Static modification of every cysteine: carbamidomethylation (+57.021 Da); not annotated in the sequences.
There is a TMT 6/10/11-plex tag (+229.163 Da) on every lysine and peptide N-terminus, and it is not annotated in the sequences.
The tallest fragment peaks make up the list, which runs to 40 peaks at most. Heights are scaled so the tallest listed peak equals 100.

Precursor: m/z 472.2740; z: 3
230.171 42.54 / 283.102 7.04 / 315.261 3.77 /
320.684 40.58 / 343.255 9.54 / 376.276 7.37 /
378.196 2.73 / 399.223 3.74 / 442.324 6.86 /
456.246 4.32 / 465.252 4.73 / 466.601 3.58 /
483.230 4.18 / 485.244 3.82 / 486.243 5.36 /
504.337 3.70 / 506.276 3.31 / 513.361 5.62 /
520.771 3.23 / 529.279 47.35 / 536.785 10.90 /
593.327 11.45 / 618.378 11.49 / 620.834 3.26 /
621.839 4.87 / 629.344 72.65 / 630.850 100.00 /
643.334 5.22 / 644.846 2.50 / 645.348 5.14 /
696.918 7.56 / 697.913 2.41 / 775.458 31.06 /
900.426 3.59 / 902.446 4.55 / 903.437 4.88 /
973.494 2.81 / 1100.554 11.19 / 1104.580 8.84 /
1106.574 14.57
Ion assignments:
mz,ion
230.17,intact tag
618.38,y3
536.79,y7²⁺
343.26,b1
376.28,y1
442.32,b2
513.36,b3
315.26,a1
504.34,y2
466.60,prec-NH3³⁺
973.49,y6
378.20,y4²⁺
Proposed peptide: LVAFDNQK with a sodium ion in place of a proton (+21.982 Da); the site is not settled (40%); something else (60%)
Neutral mass: 1413.800 Da

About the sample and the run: Source species: Chlamydomonas reinhardtii. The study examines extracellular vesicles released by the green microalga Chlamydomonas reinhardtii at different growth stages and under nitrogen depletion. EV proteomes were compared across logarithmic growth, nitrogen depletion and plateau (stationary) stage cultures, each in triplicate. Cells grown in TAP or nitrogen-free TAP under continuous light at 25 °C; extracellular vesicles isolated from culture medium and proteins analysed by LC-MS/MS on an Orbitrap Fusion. Recorded for this sample: material: extracellular vesicles from culture medium. The peptides result from digestion with trypsin. MS2 spectra: HCD, acquired on Orbitrap Fusion.